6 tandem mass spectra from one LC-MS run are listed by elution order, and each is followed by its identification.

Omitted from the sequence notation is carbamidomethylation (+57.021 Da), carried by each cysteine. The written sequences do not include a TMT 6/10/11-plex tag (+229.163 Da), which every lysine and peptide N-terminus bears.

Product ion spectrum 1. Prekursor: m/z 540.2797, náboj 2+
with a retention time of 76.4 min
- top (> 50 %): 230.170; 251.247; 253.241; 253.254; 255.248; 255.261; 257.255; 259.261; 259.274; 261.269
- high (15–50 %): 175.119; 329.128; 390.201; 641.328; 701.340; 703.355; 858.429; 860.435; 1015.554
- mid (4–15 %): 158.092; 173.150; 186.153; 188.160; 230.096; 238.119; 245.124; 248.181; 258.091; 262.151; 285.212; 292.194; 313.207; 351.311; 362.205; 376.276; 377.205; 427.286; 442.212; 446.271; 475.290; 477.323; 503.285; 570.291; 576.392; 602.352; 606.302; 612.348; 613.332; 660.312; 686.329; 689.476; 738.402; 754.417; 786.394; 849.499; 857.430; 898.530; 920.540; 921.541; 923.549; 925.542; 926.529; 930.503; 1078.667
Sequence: M(ox)PCAISR
Conf.: 0.90
Monoisotopic mass: 1078.5466 Da | Matched intensity: 17% | Bonds covered: 5 of 6
Matched peaks: [(230.170, "cleaved tag"), (703.355, "y6"), (175.119, "y1"), (641.328, "b4-CH4SO"), (245.124, "y2-NH3"), (570.291, "b3-CH4SO"), (446.271, "y4"), (158.092, "y1-NH3"), (686.329, "y6-NH3"), (377.205, "b1"), (754.417, "b5-CH4SO"), (262.151, "y2"), (606.302, "y5")]

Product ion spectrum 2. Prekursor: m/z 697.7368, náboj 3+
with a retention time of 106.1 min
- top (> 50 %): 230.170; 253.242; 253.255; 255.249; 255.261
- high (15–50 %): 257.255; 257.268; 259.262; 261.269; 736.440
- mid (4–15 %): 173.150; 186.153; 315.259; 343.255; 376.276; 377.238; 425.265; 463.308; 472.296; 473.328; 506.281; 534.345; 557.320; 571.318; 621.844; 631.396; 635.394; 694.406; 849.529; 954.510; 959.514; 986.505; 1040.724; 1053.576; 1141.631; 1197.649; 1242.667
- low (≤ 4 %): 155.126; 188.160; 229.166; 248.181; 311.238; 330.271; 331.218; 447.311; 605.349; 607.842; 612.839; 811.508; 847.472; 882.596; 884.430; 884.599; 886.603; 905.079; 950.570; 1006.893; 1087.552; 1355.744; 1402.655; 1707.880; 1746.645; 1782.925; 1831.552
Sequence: FKDYETITTASK
Conf.: 0.90
Monoisotopic mass: 2090.1868 Da | Matched intensity: 21% | Bonds covered: 9 of 11
Matched peaks: [(230.170, "cleaved tag"), (736.440, "y5"), (425.265, "b3²⁺"), (571.318, "b5²⁺"), (376.276, "y1"), (463.308, "y2"), (635.394, "y4"), (534.345, "y3"), (621.844, "b6²⁺"), (1141.631, "b5"), (849.529, "b3"), (1242.667, "b6"), (377.238, "b1"), (950.570, "y7"), (612.839, "b6-H2O²⁺")]

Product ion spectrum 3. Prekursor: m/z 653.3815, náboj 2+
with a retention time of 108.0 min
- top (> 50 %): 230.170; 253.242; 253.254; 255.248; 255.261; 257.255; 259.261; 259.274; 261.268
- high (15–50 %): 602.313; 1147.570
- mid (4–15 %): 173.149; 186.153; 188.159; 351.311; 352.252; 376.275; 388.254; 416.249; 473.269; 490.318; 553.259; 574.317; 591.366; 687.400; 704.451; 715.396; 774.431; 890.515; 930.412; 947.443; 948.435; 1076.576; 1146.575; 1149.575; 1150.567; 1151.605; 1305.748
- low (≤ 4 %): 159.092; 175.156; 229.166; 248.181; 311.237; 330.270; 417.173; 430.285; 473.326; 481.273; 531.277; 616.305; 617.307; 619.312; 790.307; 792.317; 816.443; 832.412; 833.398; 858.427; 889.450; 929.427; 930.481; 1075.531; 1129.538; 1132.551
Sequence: WGELTNK
Conf.: 0.90
Monoisotopic mass: 1304.7494 Da | Matched intensity: 22% | Bonds covered: 6 of 6
Matched peaks: [(230.170, "cleaved tag"), (602.313, "b3"), (376.275, "y1"), (890.515, "y6"), (591.366, "y3"), (388.254, "a1"), (574.317, "a3"), (715.396, "b4"), (490.318, "y2"), (416.249, "b1"), (704.451, "y4"), (473.269, "b2"), (687.400, "a4"), (1305.748, "precursor"), (816.443, "b5"), (930.481, "b6"), (159.092, "imm. W")]

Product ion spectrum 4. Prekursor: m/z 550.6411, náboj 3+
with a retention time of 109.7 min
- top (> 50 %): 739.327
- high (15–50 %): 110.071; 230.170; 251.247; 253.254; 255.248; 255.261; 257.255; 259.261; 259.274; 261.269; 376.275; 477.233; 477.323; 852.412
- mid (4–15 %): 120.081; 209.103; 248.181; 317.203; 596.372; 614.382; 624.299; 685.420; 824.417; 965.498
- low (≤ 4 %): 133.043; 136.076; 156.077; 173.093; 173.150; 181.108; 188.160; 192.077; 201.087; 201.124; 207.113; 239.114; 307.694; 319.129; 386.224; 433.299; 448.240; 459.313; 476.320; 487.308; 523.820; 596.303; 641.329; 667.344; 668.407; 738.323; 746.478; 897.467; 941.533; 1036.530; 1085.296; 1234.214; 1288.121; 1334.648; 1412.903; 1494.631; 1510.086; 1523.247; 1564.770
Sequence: SCFDLLAHTK
Conf.: 0.99
Monoisotopic mass: 1648.9013 Da | Matched intensity: 59% | Bonds covered: 9 of 9
Matched peaks: [(739.327, "b4"), (110.071, "imm. H"), (477.323, "y2"), (230.170, "cleaved tag"), (852.412, "b5"), (477.233, "b2"), (376.275, "y1"), (120.081, "imm. F"), (685.420, "y4"), (824.417, "a5"), (965.498, "b6"), (614.382, "y3"), (624.299, "b3"), (317.203, "b1"), (596.372, "y3-H2O"), (209.103, "int AH"), (596.303, "a3"), (1036.530, "b7"), (459.313, "y2-H2O"), (307.694, "y3²⁺"), (239.114, "int HT"), (181.108, "int AH-CO"), (133.043, "imm. C(cam)")]

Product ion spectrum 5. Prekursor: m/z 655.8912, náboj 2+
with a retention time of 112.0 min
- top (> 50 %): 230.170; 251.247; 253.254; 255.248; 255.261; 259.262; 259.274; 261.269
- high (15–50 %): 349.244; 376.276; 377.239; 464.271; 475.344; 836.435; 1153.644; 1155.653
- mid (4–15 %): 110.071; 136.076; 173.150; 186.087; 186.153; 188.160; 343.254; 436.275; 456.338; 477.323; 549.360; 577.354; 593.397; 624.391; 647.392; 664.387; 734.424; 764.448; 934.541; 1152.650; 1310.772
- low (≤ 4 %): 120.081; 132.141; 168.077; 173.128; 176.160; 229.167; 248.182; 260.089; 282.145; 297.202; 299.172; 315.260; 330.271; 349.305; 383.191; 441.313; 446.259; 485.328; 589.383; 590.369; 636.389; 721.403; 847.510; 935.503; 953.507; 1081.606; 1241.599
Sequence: FSLSGDVK
Conf.: 0.99
Monoisotopic mass: 1309.7647 Da | Matched intensity: 32% | Bonds covered: 7 of 7
Matched peaks: [(230.170, "cleaved tag"), (376.276, "y1"), (836.435, "b6"), (475.344, "y2"), (464.271, "b2"), (377.239, "b1"), (349.244, "a1"), (1310.772, "precursor"), (734.424, "y5"), (577.354, "b3"), (549.360, "a3"), (436.275, "a2"), (934.541, "y7"), (647.392, "y4"), (664.387, "b4"), (847.510, "y6"), (935.503, "b7"), (120.081, "imm. F"), (590.369, "y3"), (636.389, "a4"), (260.089, "int SGD"), (721.403, "b5"), (446.259, "b2-H2O")]

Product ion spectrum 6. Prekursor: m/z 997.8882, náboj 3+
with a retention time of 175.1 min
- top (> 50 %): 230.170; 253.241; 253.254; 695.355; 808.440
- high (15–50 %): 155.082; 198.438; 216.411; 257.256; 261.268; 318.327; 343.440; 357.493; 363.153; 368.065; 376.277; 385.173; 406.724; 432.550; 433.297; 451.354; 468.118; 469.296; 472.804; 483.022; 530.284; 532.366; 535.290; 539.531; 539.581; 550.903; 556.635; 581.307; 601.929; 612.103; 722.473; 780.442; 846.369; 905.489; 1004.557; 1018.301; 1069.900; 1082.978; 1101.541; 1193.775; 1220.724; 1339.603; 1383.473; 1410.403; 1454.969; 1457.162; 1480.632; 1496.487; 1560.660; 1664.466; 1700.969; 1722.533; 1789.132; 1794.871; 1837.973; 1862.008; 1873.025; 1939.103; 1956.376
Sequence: YQSSIPVPFTPGTEVTGIVQEVGK
Conf.: 0.90
Monoisotopic mass: 2990.6370 Da | Matched intensity: 27% | Bonds covered: 7 of 23
Matched peaks: [(808.440, "b5"), (230.170, "cleaved tag"), (695.355, "b4"), (1004.557, "b7"), (376.277, "y1"), (433.297, "y2"), (1873.025, "y16-H2O"), (780.442, "a5"), (532.366, "y3"), (905.489, "b6"), (385.173, "int PGTE")]

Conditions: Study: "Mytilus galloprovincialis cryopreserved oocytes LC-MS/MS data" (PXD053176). The origin of the sample is Mytilus galloprovincialis. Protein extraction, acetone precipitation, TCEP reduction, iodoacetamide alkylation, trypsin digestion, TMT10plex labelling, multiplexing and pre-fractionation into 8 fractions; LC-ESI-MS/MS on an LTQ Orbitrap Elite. Conditions of this sample: material: oocytes; multiplexed conditions: seawater control, DMSO 1.5 M, ethylene glycol 1.5 M, each cryoprotectant with flash freezing or monitored slow freezing; fraction: 6. The digesting enzyme was trypsin. Instrument used: LTQ Orbitrap Elite.